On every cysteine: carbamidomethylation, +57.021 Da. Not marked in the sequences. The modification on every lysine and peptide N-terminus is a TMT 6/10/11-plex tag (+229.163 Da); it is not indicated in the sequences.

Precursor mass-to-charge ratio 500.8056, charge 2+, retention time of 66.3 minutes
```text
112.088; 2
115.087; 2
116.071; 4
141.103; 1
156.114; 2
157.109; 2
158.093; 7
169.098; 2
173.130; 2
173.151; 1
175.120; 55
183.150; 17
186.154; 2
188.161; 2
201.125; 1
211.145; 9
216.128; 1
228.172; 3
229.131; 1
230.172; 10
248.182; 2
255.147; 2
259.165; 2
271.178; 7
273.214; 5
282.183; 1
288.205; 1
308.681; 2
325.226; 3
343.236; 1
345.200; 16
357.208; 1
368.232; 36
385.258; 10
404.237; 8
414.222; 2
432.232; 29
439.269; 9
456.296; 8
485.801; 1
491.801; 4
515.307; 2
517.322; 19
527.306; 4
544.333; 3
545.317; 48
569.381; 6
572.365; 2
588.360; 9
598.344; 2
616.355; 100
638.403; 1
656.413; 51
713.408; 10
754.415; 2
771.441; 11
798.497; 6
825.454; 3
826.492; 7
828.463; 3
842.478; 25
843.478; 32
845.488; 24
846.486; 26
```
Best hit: DSIAPIR
Confidence: near certain, 99%
Other possibilities: none
Theoretical neutral mass: 999.5916 Da | Explained intensity: 75% | Cleavages seen: 6 of 6 | Observed mass: 999.597 Da | Order taken from the database: none
Assigned peaks: 616.355 b4, 175.120 y1, 656.413 y6, 545.317 b3, 368.232 y3-NH3, 432.232 b2, 517.322 a3, 183.150 internal PI-CO, 345.200 b1, 713.408 b5, 385.258 y3, 230.172 tag ion, 211.145 internal PI, 588.360 a4, 439.269 y4-NH3, 456.296 y4, 404.237 a2, 158.093 y1-NH3, 271.178 y2-NH3, 826.492 b6, 798.497 a6, 569.381 y5, 491.801 parent-H2O 2+, 527.306 b3-H2O, 112.088 R-NH3 immonium, 169.098 internal AP, 598.344 b4-H2O, 414.222 b2-H2O, 157.109 y1-H2O, 173.130 internal SI-CO, 288.205 y2, 638.403 y6-H2O, 141.103 internal AP-CO, 282.183 internal IAP, 201.125 internal SI

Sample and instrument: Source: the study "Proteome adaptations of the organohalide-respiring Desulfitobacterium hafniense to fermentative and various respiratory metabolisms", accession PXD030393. organism=Desulfitobacterium hafniense DCB-2. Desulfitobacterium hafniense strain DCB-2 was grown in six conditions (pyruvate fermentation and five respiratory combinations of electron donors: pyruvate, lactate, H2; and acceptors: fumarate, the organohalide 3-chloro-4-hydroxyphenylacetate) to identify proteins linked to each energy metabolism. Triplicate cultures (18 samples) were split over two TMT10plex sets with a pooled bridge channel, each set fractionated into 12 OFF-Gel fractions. Experimental condition: strain: DCB-2; material: cells; extract: OFF-Gel peptide fraction; fraction: 03. Protease: trypsin. Measured on Orbitrap Fusion Lumos (HCD).